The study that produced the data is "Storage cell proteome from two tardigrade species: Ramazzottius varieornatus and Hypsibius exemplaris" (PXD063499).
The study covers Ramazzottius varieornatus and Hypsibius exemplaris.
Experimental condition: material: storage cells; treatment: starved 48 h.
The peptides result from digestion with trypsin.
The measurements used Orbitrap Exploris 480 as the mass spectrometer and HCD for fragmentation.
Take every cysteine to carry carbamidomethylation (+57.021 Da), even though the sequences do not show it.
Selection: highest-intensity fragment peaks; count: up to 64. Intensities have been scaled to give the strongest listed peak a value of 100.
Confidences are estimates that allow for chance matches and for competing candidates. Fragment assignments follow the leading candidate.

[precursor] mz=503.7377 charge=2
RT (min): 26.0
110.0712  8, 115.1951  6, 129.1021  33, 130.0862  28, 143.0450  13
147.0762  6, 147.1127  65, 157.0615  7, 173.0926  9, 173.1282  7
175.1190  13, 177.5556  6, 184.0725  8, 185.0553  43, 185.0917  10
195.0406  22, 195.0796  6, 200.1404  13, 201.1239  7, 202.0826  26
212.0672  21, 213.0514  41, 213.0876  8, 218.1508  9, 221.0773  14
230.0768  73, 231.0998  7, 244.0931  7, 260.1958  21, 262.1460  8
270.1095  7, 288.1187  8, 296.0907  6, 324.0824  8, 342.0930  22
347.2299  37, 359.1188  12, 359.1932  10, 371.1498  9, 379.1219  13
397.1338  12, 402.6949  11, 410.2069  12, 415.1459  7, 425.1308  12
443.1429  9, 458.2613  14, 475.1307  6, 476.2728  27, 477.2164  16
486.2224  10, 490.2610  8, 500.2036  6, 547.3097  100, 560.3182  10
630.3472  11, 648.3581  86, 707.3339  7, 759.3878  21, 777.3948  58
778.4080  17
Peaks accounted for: 547.31 is y5+; 648.36 is y6+; 230.08 is b2+; 147.11 is y1+; 777.39 is y7+; 213.05 is b2-NH3+; 347.23 is y3+; 129.10 is y1-H2O+; 130.09 is y1-NH3+; 476.27 is y4+; 202.08 is a2+; 342.09 is b3-NH3+; 759.39 is y7-H2O+; 212.07 is b2-H2O+; 260.20 is y2+; 458.26 is y4-H2O+; 359.12 is b3+; 630.35 is y6-H2O+; 173.09 is int TA; 443.14 is b4-NH3+; 288.12 is int AES; 173.13 is int SI-CO; 244.09 is int NE; 201.12 is int SI; 270.11 is int AES-H2O
Peptide candidates:
1. DNETAESIK	0.99
Bonds covered: 7 of 8; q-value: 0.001; Protein match: HSP70-2 (RvY_04263-1, A0A1D1UUL7); Precursor neutral mass: 1005.461 Da; Residues whose order the peaks leave open: D1-N2